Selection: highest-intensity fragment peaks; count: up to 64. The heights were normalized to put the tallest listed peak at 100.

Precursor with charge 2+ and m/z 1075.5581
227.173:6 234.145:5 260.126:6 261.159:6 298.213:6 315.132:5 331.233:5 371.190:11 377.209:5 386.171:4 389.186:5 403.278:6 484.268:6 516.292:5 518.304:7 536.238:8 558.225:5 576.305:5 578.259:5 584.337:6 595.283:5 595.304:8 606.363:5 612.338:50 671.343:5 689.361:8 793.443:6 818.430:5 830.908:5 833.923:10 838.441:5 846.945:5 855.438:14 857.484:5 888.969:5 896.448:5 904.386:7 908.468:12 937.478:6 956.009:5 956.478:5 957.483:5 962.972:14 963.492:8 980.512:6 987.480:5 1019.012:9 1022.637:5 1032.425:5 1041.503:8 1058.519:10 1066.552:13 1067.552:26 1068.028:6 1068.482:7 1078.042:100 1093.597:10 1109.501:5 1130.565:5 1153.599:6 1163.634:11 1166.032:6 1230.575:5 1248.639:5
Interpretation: ILAGEQPDYALADLYN[+0.9840]AIAK [0.45] / something unlisted [0.55]
Assignments: y3 (331.233), y7 (793.443), y8 (908.468), y11 (1163.634), y15²⁺ (833.923), y19²⁺ (1019.012), b2 (227.173), b3 (298.213), b5 (484.268), b6 (612.338), b9 (987.480), b10 (1058.519), b6-NH3 (595.304), b10-NH3 (1041.503), b11-H2O (1153.599), a6 (584.337), precursor-H2O²⁺ (1066.552), internal GEQ (315.132), internal LAGE (371.190)

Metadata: Sample species: Adineta vaga. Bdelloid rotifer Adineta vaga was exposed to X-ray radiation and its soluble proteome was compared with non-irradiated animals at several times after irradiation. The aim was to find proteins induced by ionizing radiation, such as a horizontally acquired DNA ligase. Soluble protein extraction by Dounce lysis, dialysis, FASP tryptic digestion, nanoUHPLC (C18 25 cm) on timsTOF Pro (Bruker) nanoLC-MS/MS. Sample conditions: material: whole animal soluble protein extract. Digestion: trypsin. Acquisition instrument: timsTOF Pro.